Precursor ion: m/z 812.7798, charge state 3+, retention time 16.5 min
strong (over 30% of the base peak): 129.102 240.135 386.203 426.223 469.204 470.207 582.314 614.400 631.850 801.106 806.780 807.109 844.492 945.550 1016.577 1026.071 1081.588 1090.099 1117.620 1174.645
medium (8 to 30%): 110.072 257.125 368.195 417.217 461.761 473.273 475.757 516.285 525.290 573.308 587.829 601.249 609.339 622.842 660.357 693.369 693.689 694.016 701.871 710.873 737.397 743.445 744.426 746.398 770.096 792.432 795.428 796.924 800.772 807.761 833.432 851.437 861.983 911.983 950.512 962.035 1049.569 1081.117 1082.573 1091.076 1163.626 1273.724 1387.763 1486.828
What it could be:
- EKQGATVHVVNVGTATTEPTIRK	0.99
Modifications: none | Precursor mass error: +1.8 ppm | Cleavages seen: 15 of 22 | Source protein: Electron transfer flavoprotein subunit beta (Celly_1955, F0RD76) | Order not shown by the fragments: E1-K2, G4-A5, T6-V7, P19-K23
Matched peaks: 110.072 [imm. H]; 129.102 [y1-H2O]; 240.135 [b2-H2O]; 257.125 [int(QGA)]; 368.195 [b3-H2O]; 386.203 [b3]; 417.217 [b8-H2O 2+]; 426.223 [b8 2+]; 473.273 [y8 2+]; 475.757 [b9 2+]; 516.285 [b10-H2O 2+]; 525.290 [b10 2+]; 573.308 [b11-H2O 2+]; 582.314 [b11 2+]; 587.829 [y11 2+]; 614.400 [y5]; 622.842 [b12-H2O 2+]; 631.850 [b12 2+]; 660.357 [b13 2+]; 701.871 [b14-H2O 2+]; 710.873 [b14 2+]; 737.397 [b15-H2O 2+]; 743.445 [y6]; 746.398 [b15 2+]; 796.924 [b16 2+]; 806.780 [prec-H2O 3+]; 807.109 [prec-NH3 3+]; 833.432 [b8-H2O]; 844.492 [y7]; 851.437 [b8]; 861.983 [y16 2+]; 911.983 [b18 2+]; 945.550 [y8]; 950.512 [b9]; 962.035 [y18 2+]; 1016.577 [y9]; 1026.071 [y20 2+]; 1049.569 [b10]; 1081.588 [y21-NH3 2+]; 1090.099 [y21 2+]; 1117.620 [y10]; 1163.626 [b11]; 1174.645 [y11]; 1273.724 [y12]; 1387.763 [y13]; 1486.828 [y14]

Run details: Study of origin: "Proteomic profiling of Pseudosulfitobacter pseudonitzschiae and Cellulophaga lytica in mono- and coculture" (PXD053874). The study covers Cellulophaga lytica and Pseudosulfitobacter pseudonitzschiae. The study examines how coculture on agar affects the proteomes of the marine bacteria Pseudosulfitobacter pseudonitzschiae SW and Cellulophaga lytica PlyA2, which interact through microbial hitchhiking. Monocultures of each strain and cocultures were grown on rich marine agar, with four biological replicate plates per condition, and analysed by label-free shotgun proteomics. Sample conditions: material: cells from agar colonies; medium: RMAR agar (1.2% agar). The digesting enzyme was trypsin. How were the spectra acquired? On Orbitrap Exploris 480, using HCD.